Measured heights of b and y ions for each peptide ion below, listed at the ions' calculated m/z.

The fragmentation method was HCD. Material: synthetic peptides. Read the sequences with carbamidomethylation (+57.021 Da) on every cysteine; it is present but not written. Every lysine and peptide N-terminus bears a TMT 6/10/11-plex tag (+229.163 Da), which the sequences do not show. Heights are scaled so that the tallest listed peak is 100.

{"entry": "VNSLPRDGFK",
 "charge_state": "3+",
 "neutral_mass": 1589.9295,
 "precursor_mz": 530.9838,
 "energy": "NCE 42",
 "x": [329.239, 376.276, 426.250, 443.282, 448.779, 474.777, 506.293, 523.344, 530.314, 531.319, 534.804, 574.835, 580.366, 631.856, 643.398, 695.393, 948.546, 1262.705],
 "RelativeIntensity": [21, 33, 2, 32, 7, 13, 11, 8, 77, 100, 2, 5, 36, 16, 28, 24, 2, 4],
 "ann": ["b1", "y1", "y5^2", "b2", "b6^2", "y6^2", "b7^2", "y2", "b3", "y7^2", "b8^2", "y8^2", "y3", "y9^2", "b4", "y4", "y6", "y9"]}

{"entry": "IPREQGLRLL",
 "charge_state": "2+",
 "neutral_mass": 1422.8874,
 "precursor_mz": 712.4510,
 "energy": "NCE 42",
 "x": [132.102, 245.186, 343.254, 401.287, 427.258, 440.307, 455.769, 512.311, 514.371, 541.327, 571.393, 590.362, 596.408, 646.904, 699.451, 725.451, 828.494, 853.509, 910.531, 1023.615, 1081.648],
 "RelativeIntensity": [4, 9, 100, 6, 3, 2, 6, 5, 2, 35, 11, 34, 5, 13, 22, 8, 14, 3, 4, 11, 17],
 "ann": ["y1", "y2", "b1", "y3", "b5^2", "b2", "b6^2", "b7^2", "y4", "y9^2", "y5", "b8^2", "b3", "b9^2", "y6", "b4", "y7", "b5", "b6", "b7", "y9"]}

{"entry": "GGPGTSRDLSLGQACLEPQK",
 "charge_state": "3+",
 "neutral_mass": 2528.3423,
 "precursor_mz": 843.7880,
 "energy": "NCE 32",
 "x": [287.192, 301.197, 344.213, 376.276, 479.251, 504.334, 601.387, 635.851, 664.362, 728.391, 730.430, 763.910, 844.448, 900.467, 964.989, 1003.544, 1074.582],
 "RelativeIntensity": [1, 3, 1, 4, 5, 1, 21, 1, 1, 4, 4, 3, 100, 4, 12, 2, 1],
 "ann": ["b1", "y3^2", "b2", "y1", "b8^2", "y2", "y3", "b11^2", "b12^2", "b13^2", "y4", "b14^2", "y13^2", "b16^2", "b17^2", "y6", "y7"]}

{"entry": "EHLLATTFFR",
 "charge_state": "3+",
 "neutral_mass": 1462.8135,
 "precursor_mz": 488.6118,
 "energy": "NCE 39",
 "x": [175.119, 248.639, 305.182, 322.187, 359.213, 361.724, 397.242, 469.256, 496.272, 570.303, 609.356, 671.351, 722.440, 742.388, 855.472],
 "RelativeIntensity": [20, 47, 18, 6, 43, 6, 2, 8, 100, 8, 17, 13, 2, 25, 10],
 "ann": ["y1", "b2^2", "b3^2", "y2", "b1", "b4^2", "b5^2", "y3", "b2", "y4", "b3", "y5", "b4", "y6", "y7"]}

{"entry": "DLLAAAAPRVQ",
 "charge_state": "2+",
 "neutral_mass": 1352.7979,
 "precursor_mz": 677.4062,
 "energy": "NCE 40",
 "x": [147.076, 246.145, 345.197, 392.227, 402.246, 458.281, 499.299, 554.837, 570.336, 571.365, 604.372, 641.373, 642.402, 712.410, 713.440, 783.447, 784.477, 855.514, 896.531, 952.567, 1009.615],
 "RelativeIntensity": [20, 11, 100, 3, 1, 46, 14, 5, 6, 33, 1, 7, 34, 10, 36, 14, 42, 12, 5, 2, 7],
 "ann": ["y1", "y2", "b1", "y8^2", "y3", "b2", "y4", "b9^2", "y5", "b3", "b10^2", "y6", "b4", "y7", "b5", "y8", "b6", "b7", "y9", "b8", "y10"]}

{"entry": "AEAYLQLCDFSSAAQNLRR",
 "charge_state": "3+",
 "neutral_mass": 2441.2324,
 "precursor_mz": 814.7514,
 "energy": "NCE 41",
 "x": [175.119, 301.207, 379.225, 414.744, 430.250, 458.260, 501.287, 501.776, 558.347, 575.310, 632.823, 664.350, 712.839, 769.381, 777.434, 905.493, 1002.544, 1018.577, 1149.612, 1293.635],
 "RelativeIntensity": [34, 12, 2, 2, 27, 2, 57, 3, 2, 24, 3, 100, 3, 4, 41, 31, 4, 5, 4, 4],
 "ann": ["y1", "b1", "y6^2", "y7^2", "b2", "y8^2", "b3", "y9^2", "y4", "y10^2", "y11^2", "b4", "y12^2", "y13^2", "b5", "b6", "y9", "b7", "y10", "b9"]}

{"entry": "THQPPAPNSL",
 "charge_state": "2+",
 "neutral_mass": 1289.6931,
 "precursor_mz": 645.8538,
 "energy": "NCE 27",
 "x": [219.134, 331.218, 333.177, 430.230, 431.243, 468.277, 479.769, 501.267, 536.790, 580.307, 596.335, 598.320, 693.388, 695.372, 790.441, 823.431, 861.478, 1072.574],
 "RelativeIntensity": [2, 2, 2, 73, 29, 16, 4, 2, 25, 25, 100, 6, 5, 72, 1, 3, 68, 1],
 "ann": ["y2", "b1", "y3", "y4", "b6^2", "b2", "b7^2", "y5", "b8^2", "b9^2", "b3", "y6", "b4", "y7", "b5", "y8", "b6", "b8"]}

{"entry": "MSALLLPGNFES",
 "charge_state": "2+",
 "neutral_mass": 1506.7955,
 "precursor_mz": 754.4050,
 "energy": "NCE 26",
 "x": [519.280, 632.364, 650.278, 745.448, 763.362, 858.532, 1012.606, 1126.649, 1273.718],
 "RelativeIntensity": [3, 11, 49, 50, 7, 100, 2, 5, 3],
 "ann": ["b3", "b4", "y6", "b5", "y7", "b6", "b8", "b9", "b10"]}

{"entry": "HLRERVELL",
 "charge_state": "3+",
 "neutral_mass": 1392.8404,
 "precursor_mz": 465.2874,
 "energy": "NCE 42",
 "x": [132.102, 184.118, 245.186, 318.711, 367.229, 374.229, 383.232, 457.775, 461.283, 480.313, 510.817, 575.338, 629.398, 758.441, 765.457],
 "RelativeIntensity": [67, 28, 16, 16, 100, 5, 16, 10, 16, 17, 7, 12, 9, 14, 9],
 "ann": ["y1", "b1^2", "y2", "b3^2", "b1", "y3", "b4^2", "y7^2", "b5^2", "b2", "b6^2", "b7^2", "y5", "y6", "b4"]}

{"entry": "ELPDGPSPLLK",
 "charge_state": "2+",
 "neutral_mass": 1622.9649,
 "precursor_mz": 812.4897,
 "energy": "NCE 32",
 "x": [359.213, 376.276, 470.805, 472.297, 489.360, 569.350, 576.845, 602.444, 633.387, 684.377, 699.497, 741.398, 786.529, 838.451, 883.581, 925.483, 940.603, 1055.630, 1135.620, 1152.683, 1248.704, 1265.767],
 "RelativeIntensity": [64, 37, 1, 88, 16, 3, 14, 2, 15, 92, 35, 13, 6, 1, 15, 13, 100, 8, 10, 77, 13, 14],
 "ann": ["b1", "y1", "y7^2", "b2", "y2", "b3", "y9^2", "y3", "y10^2", "b4", "y4", "b5", "y5", "b6", "y6", "b7", "y7", "y8", "b9", "y9", "b10", "y10"]}